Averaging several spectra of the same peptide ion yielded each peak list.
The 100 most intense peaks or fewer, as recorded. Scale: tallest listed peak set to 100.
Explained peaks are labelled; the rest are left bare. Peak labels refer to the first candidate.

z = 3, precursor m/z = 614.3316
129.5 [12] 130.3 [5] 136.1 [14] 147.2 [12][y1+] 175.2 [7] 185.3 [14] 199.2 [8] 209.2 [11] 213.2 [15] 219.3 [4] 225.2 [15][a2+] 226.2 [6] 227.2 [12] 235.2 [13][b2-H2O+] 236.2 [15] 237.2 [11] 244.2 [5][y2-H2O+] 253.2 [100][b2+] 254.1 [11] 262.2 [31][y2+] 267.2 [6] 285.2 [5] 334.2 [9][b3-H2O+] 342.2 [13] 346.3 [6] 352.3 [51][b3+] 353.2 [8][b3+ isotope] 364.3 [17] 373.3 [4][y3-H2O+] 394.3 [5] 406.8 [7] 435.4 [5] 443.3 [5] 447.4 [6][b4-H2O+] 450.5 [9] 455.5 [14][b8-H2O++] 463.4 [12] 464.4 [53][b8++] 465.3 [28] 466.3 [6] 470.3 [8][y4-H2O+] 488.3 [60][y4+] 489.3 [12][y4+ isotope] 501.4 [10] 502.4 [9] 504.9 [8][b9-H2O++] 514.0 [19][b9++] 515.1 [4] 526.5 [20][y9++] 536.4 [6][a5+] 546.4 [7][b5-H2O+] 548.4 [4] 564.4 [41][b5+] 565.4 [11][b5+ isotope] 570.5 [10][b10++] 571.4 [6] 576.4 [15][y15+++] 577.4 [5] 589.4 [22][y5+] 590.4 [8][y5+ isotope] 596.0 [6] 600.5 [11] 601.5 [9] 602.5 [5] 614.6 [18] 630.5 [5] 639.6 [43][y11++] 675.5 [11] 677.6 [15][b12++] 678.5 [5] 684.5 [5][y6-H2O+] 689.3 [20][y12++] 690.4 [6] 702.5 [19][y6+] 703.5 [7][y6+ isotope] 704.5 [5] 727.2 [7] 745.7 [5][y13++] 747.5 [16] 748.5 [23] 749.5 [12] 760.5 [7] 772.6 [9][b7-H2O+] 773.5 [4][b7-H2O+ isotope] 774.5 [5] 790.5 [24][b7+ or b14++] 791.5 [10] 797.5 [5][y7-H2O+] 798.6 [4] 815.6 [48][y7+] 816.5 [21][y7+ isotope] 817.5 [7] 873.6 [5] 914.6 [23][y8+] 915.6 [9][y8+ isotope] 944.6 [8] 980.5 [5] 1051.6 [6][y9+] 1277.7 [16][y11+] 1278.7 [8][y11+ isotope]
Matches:
* DHVLVPEHVLLTPEDK (high)
Monoisotopic mass: 1839.9731 Da
Matched intensity: 63%
Backbone bonds with an ion: 13 of 15
Order taken from the database: P6-E7, P13-E14

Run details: Derived from Zea mays. How were the ions fragmented? By HCD. Low-resolution MS/MS; allow 0.5 m/z on fragment masses.